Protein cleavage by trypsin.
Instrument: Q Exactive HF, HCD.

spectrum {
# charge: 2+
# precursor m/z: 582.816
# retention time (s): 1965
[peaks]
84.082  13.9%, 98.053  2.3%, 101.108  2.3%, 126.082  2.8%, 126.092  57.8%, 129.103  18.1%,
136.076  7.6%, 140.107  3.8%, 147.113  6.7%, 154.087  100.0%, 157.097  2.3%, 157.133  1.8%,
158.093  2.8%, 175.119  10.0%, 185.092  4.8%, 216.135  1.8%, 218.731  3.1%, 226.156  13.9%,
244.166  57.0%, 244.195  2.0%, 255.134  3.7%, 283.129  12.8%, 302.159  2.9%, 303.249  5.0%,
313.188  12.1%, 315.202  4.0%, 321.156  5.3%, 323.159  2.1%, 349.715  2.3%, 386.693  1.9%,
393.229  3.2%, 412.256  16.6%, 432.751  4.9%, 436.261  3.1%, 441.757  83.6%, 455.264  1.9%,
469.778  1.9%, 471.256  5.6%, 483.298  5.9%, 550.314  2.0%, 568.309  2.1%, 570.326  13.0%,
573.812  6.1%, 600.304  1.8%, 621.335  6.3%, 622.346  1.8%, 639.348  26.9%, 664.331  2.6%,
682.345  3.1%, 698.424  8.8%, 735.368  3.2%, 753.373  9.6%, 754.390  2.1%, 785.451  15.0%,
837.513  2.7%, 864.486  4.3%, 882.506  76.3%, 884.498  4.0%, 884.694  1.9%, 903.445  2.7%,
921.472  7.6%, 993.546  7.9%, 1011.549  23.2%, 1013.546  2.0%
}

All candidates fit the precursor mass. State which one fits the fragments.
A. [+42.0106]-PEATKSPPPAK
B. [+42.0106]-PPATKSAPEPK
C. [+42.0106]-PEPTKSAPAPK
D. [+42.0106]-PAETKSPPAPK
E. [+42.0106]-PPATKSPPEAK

(C)

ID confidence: very high, 99%
Fragment ions:
147.113: y1
244.166: y2
315.202: y3
412.256: y4
483.298: y5
570.326: y6
698.424: y7
349.715: y7^2+
682.345: b6
753.373: b7
921.472: b9
129.103: y1-18
226.156: y2-18
664.331: b6-18
735.368: b7-18
573.812: precursor-18^2+
84.082: imm. K-17
101.108: imm. K